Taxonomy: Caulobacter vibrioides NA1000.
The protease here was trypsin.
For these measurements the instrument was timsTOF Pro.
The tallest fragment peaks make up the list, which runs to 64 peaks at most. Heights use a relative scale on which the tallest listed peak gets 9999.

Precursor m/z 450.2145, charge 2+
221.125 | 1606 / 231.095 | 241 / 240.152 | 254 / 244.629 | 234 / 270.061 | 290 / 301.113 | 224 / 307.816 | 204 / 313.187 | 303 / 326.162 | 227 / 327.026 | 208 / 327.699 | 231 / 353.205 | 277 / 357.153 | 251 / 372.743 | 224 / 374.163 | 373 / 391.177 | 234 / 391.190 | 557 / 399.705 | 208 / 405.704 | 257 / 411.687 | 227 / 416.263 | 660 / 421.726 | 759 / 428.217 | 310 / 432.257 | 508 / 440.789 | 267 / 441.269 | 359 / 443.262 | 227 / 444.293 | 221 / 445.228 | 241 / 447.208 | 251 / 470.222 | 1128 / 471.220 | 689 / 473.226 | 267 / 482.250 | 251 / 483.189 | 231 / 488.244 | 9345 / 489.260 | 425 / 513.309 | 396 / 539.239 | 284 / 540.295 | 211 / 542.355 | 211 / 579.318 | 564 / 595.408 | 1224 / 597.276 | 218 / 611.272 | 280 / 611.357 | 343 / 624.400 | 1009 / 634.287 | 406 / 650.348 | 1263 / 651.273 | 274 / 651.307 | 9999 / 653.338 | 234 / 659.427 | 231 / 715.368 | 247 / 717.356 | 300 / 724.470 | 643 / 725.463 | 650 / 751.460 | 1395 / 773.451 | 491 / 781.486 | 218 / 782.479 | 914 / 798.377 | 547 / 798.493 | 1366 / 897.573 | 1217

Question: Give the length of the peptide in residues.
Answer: Peptide length = 7 residues.

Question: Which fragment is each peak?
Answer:
y3: 391.19
y4: 488.24
y4++: 244.63
y5: 651.31
y5++: 326.16
y6: 798.38
y3-NH3: 374.16
y4-NH3: 471.22
y5-NH3: 634.29
y6-NH3++: 391.18
a2: 221.13

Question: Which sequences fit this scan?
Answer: TFYPTDR
Reliability: good, 90%
Also possible: none